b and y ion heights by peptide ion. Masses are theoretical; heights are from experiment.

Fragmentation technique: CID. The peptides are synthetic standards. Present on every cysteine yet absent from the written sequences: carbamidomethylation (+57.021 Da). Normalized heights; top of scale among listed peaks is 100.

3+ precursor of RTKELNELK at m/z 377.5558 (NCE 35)
129.58 56 b2++
130.60 32 y2++
147.11 32 y1
193.63 2 b3++
195.12 6 y3++
252.14 6 y4++
258.16 52 b2
260.20 74 y2
308.69 10 y5++
314.69 36 b5++
371.71 100 b6++
386.25 50 b3
389.24 8 y3
436.24 60 b7++
437.26 10 y7++
487.78 12 y8++
492.78 80 b8++
503.28 58 y4
515.29 52 b4
616.37 32 y5
628.38 12 b5
742.42 6 b6
745.41 6 y6
871.46 2 b7

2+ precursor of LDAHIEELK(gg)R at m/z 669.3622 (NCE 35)
229.12 2 b2
275.65 22 b5++
340.17 2 b6++
417.26 10 y2
437.21 22 b4
451.26 3 y6++
461.24 1 b8++
519.79 40 y7++
530.34 14 y3
550.30 23 b5
555.31 100 y8++
582.31 3 b9++
612.82 16 y9++
659.38 35 y4
679.34 4 b6
788.43 66 y5
808.38 6 b7
901.51 50 y6
921.47 6 b8
1038.57 3 y7
1109.61 12 y8
1163.61 4 b9

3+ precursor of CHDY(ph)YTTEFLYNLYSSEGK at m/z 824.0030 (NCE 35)
328.58 2 b4++
333.18 6 y3
392.20 3 y7++
410.11 1 b5++
413.12 2 b3
420.21 14 y4
460.64 2 b6++
507.24 37 y5
511.16 4 b7++
530.75 6 y9++
575.68 13 b8++
587.29 4 y10++
649.22 48 b9++
656.15 5 b4
660.83 12 y11++
670.30 54 y6
705.76 66 b10++
725.35 8 y12++
775.87 25 y13++
783.39 36 y7
787.29 37 b11++
844.31 21 b12++
897.43 43 y8
900.85 100 b13++
907.93 7 y15++
920.26 7 b6
982.38 55 b14++
1021.31 15 b7
1025.90 86 b15++
1029.44 4 y16++
1060.49 65 y9
1069.42 13 b16++
1086.96 3 y17++
1133.94 15 b17++
1150.35 16 b8
1155.49 3 y18++
1162.45 8 b18++
1173.58 9 y10
1297.42 16 b9
1320.65 5 y11
1410.51 8 b10
1573.57 2 b11

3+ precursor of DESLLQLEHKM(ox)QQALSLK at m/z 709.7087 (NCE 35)
245.08 8 b2
332.11 8 b3
347.23 3 y3
445.19 4 b4
460.31 3 y4
467.75 1 y8++
531.35 10 y5
558.28 7 b5
597.31 1 b10++
600.33 12 y10++
659.41 7 y6
670.83 4 b11++
686.34 4 b6
721.40 14 y12++
734.86 3 b12++
785.42 44 y13++
787.47 4 y7
798.89 3 b13++
799.42 4 b7
834.41 4 b14++
841.97 100 y14++
890.95 7 b15++
898.51 35 y15++
928.46 3 b8
934.50 12 y8
942.02 92 y16++
991.01 4 b17++
1065.52 6 b9
1193.62 1 b10

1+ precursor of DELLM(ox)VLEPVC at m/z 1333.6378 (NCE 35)
504.21 3 y4
617.30 2 y5
618.28 2 b5
716.36 1 y6
717.35 10 b6
830.43 12 b7
863.40 2 y7
959.48 100 b8
976.48 1 y8
1056.53 2 b9
1155.60 25 b10

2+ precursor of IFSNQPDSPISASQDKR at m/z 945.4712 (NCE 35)
303.21 13 y2
348.19 1 b3
418.24 2 y3
462.23 2 b4
544.79 2 y10++
546.30 3 y4
590.29 15 b5
633.33 11 y5
650.83 5 y12++
687.35 1 b6
704.37 8 y6
714.86 1 y13++
771.88 6 y14++
791.40 27 y7
802.37 12 b7
815.40 28 y15++
889.41 13 b8
904.48 3 y8
1001.54 32 y9
1088.57 70 y10
1099.54 4 b10
1186.57 2 b11
1203.60 5 y11
1257.61 2 b12
1300.65 100 y12
1428.71 2 y13
1587.73 9 b15
1629.78 2 y15
1715.82 2 b16

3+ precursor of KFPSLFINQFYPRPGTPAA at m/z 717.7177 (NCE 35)
258.14 9 y3
276.17 2 b2
383.71 7 y8++
465.25 6 y9++
474.27 2 b8++
513.27 8 y6
538.78 10 y10++
573.34 4 b5
602.81 3 y11++
611.83 18 b10++
659.83 7 y12++
669.37 4 y7
693.37 55 b11++
741.89 1 b12++
766.42 65 y8
789.91 2 y14++
819.94 25 b13++
833.49 4 b7
846.45 1 y15++
929.48 20 y9
938.49 21 y17++
947.53 100 b8
1012.03 1 y18++
1031.55 10 b18++
1075.59 3 b9
1076.55 7 y10
1222.66 3 b10
1385.73 4 b11

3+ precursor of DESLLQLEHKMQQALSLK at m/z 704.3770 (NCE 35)
245.08 7 b2
260.20 1 y2
266.18 1 y5++
332.11 6 b3
347.23 4 y3
445.19 3 b4
460.31 2 y4
523.80 8 y9++
531.35 4 y5
558.28 4 b5
592.33 20 y10++
597.31 2 b10++
656.86 7 y11++
659.41 7 y6
662.83 4 b11++
686.34 12 b6
713.40 7 y12++
726.86 3 b12++
777.43 33 y13++
787.47 8 y7
790.89 1 b13++
799.42 4 b7
826.41 3 b14++
833.97 88 y14++
882.95 6 b15++
890.51 32 y15++
918.51 12 y8
926.47 6 b16++
928.46 2 b8
934.03 100 y16++
983.01 6 b17++
1046.60 3 y9
1065.52 3 b9
1183.66 2 y10
1193.62 1 b10

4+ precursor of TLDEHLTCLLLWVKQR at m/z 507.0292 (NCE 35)
215.14 3 b2
522.97 3 y12+++
565.98 4 y13+++
598.80 7 b10++
604.33 100 y14+++
608.36 3 y9++
642.02 10 y15+++
658.88 2 y10++
715.42 1 y11++

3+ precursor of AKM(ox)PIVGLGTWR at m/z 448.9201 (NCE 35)
231.63 1 y3++
260.14 3 y4++
279.16 9 b5++
316.68 7 y5++
328.69 25 b6++
345.19 17 y6++
347.17 2 b3
357.20 7 b7++
361.20 6 y2
394.72 8 y7++
413.75 100 b8++
442.26 8 b9++
444.23 2 b4
462.25 14 y3
492.78 4 b10++
499.79 3 y9++
519.27 81 y4
557.31 11 b5
573.31 6 y10++
585.82 3 b11++
632.35 5 y5
637.36 1 y11++
656.38 22 b6
689.37 16 y6
713.40 8 b7
788.44 4 y7
826.49 3 b8

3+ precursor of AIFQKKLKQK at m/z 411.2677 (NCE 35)
147.11 4 y1
185.13 8 b2
258.68 2 y4++
275.17 2 y2
322.73 3 y5++
358.73 3 b6++
386.77 4 y6++
403.27 15 y3
450.80 6 y7++
460.26 6 b4
479.32 3 b8++
516.35 11 y4
524.34 100 y8++
543.35 10 b9++
580.88 3 y9++
588.35 2 b5
644.45 1 y5
772.54 2 y6

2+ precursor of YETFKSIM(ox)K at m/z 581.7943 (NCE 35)
293.11 38 b2
294.15 12 y2
394.16 15 b3
407.23 6 y3
435.74 100 y7++
494.26 35 y4
500.26 24 y8++
541.23 29 b4
622.36 24 y5
669.32 6 b5
769.43 26 y6
869.44 9 b7
870.48 76 y7
1016.48 18 b8